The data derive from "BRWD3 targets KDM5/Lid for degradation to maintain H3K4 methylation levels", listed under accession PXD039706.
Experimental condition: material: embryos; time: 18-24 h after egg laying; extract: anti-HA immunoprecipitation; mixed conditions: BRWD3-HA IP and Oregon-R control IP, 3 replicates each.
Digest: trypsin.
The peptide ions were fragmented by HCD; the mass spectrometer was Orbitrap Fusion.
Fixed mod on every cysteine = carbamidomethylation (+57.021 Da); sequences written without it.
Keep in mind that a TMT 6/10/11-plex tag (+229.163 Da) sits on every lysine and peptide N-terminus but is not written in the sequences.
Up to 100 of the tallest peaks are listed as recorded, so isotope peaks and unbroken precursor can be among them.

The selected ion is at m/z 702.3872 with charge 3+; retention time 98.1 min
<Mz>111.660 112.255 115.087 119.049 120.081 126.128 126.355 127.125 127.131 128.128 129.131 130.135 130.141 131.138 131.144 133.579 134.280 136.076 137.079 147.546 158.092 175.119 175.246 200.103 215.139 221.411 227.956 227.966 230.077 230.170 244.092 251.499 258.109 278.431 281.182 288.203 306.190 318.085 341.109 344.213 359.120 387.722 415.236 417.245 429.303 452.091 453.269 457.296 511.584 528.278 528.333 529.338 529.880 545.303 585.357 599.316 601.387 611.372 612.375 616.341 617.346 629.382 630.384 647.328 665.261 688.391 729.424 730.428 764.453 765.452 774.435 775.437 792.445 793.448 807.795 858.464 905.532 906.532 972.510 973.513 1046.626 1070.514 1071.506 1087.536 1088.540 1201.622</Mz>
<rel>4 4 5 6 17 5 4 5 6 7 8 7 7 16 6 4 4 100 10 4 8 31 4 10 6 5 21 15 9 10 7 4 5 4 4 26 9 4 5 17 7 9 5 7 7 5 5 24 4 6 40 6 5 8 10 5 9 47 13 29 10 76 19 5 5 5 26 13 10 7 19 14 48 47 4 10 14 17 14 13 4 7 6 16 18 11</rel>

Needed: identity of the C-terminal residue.
Arginine, written R.

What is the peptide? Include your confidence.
{"NLATYLLDNELAQEIR": "very high"}

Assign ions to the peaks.
* 126.128 = reporter ion
* 127.125 = reporter ion
* 127.131 = reporter ion
* 128.128 = reporter ion
* 129.131 = reporter ion
* 130.135 = reporter ion
* 130.141 = reporter ion
* 131.138 = reporter ion
* 131.144 = reporter ion
* 136.076 = imm(Y)
* 137.079 = imm(Y) iso1
* 158.092 = y1-NH3
* 175.119 = y1
* 200.103 = internal-AQ
* 230.077 = internal-DN
* 230.170 = whole tag
* 244.092 = internal-NE
* 258.109 = internal-QE
* 288.203 = y2
* 341.109 = internal-DNE-H2O
* 344.213 = b1
* 359.120 = internal-DNE
* 417.245 = y3
* 429.303 = a2
* 457.296 = b2
* 528.278 = y4-NH3
* 528.333 = b3
* 529.338 = b3 iso1
* 545.303 = y4
* 599.316 = y5-NH3
* 601.387 = a4
* 611.372 = b4-H2O
* 612.375 = b4-H2O iso1
* 616.341 = y5
* 617.346 = y5 iso1
* 629.382 = b4
* 630.384 = b4 iso1
* 729.424 = y6
* 730.428 = y6 iso1
* 764.453 = a5
* 765.452 = a5 iso1
* 774.435 = b5-H2O
* 775.437 = b5-H2O iso1
* 792.445 = b5
* 793.448 = b5 iso1
* 858.464 = y7
* 905.532 = b6
* 972.510 = y8
* 973.513 = y8 iso1
* 1070.514 = y9-NH3
* 1087.536 = y9
* 1088.540 = y9 iso1

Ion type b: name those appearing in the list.
b1, b2, b3, b4, b5 and b6.

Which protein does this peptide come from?
LD23561p (Dmel\CG5854, Q9VCF8), residues 19 to 34.